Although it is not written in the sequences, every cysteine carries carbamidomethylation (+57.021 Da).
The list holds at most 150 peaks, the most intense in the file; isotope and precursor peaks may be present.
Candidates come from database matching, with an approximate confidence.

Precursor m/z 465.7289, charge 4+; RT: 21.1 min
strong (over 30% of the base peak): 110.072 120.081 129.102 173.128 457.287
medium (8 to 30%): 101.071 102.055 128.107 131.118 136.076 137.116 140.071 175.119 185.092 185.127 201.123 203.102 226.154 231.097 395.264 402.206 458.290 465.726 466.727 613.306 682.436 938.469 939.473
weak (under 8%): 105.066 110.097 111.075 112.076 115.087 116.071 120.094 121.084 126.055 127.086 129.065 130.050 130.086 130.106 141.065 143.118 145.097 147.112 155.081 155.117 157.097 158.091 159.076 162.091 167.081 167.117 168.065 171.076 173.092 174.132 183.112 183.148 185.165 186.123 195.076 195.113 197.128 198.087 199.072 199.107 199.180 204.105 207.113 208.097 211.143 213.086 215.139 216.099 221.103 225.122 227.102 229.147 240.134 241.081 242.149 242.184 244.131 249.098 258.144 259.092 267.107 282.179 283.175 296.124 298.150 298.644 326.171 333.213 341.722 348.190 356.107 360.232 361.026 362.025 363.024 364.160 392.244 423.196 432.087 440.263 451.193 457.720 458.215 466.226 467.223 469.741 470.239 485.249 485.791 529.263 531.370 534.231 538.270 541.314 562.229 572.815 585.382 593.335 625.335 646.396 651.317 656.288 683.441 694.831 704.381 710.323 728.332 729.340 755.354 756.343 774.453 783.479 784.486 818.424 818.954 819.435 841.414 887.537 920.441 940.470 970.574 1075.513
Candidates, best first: {"TELQSPEHPLDQHYR(+10.01)": "99%"}
Elemental formula: C74[13C]6H120N20[15N]4O27
Error: +1.5 ppm
Bonds covered: 11 of 14
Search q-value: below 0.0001
Protein match: Poly [ADP-ribose] polymerase 2 (PARP2, Q9UGN5)
Residues: 349-363
Organism: Homo sapiens
Residues whose order the peaks leave open: T1-E2, L3-Q4, P6-E7
What each peak is: [(185.13, "y1"), (348.19, "y2"), (485.25, "y3"), (613.31, "y4"), (728.33, "y5"), (841.41, "y6"), (938.47, "y7"), (469.74, "y7²⁺"), (538.27, "y8²⁺"), (651.32, "y10²⁺"), (694.83, "y11²⁺"), (231.10, "b2"), (167.12, "y1-H2O"), (298.64, "y4-NH3²⁺"), (710.32, "y5-H2O"), (529.26, "y8-H2O²⁺"), (213.09, "b2-H2O"), (326.17, "b3-H2O"), (203.10, "a2"), (465.73, "prec⁴⁺"), (364.16, "internal PEH"), (451.19, "internal SPEH"), (101.07, "immonium Q"), (102.06, "immonium E"), (110.07, "immonium H"), (136.08, "immonium Y"), (111.08, "immonium H M+1"), (204.11, "a2 M+1"), (470.24, "y7²⁺ M+1"), (729.34, "y5 M+1"), (939.47, "y7 M+1"), (940.47, "y7 M+2")]

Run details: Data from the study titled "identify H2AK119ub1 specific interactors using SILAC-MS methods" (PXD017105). Biological source: Homo sapiens. Experimental condition: strain: HEK293T; material: nuclear extract pull-down; extract: mononucleosome pull-down, in-gel digest; bait: H2AK119ub1 mononucleosome and unmodified H2A mononucleosome mixed. Protease used: trypsin. Instrument and fragmentation method: Q Exactive, HCD.